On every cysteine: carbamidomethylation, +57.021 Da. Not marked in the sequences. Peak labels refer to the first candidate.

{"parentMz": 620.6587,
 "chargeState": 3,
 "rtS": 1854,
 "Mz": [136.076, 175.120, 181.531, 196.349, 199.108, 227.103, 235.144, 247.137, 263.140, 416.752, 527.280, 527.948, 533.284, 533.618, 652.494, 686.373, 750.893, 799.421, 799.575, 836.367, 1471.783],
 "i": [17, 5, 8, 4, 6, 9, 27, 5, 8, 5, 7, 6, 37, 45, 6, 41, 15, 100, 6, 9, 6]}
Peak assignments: {"immonium Y": 136.076, "y1": 175.120, "int PE-CO": 199.108, "int PE": 227.103, "a2": 235.144, "b2": 263.140, "y15^3+": 533.284, "y15^3+ isotope": 533.618, "y13^2+": 686.373, "y14^2+": 750.893, "y15^2+": 799.421}
Best candidate: VYPESQAREPGVTASLR
Estimated probability: 90%
Mods: none | Elemental formula: C80H130N24O27 | Intensity explained: 83% | Cleavages seen: 4 of 16 | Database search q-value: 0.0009 | Protein: Follistatin-related protein 5 (FSTL5, Q8N475) | Stretches of unproven order: V1-Y2, S5-L16

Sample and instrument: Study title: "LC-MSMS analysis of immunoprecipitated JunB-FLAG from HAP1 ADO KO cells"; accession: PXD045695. The sample derives from Homo sapiens. Sample conditions: strain: HAP1; material: cells; genotype: ADO knockout, transfected with JUNB-FLAG plasmid; health: chronic myelogenous leukemia derived cell line; treatment: non-targeting control siRNA; dose: 25 nM siRNA; medium: IMDM; extract: JUNB-FLAG immunoprecipitation (Flag-Trap), Arg-C digest. The mass spectrometer used was Orbitrap Eclipse, with HCD as the fragmentation method.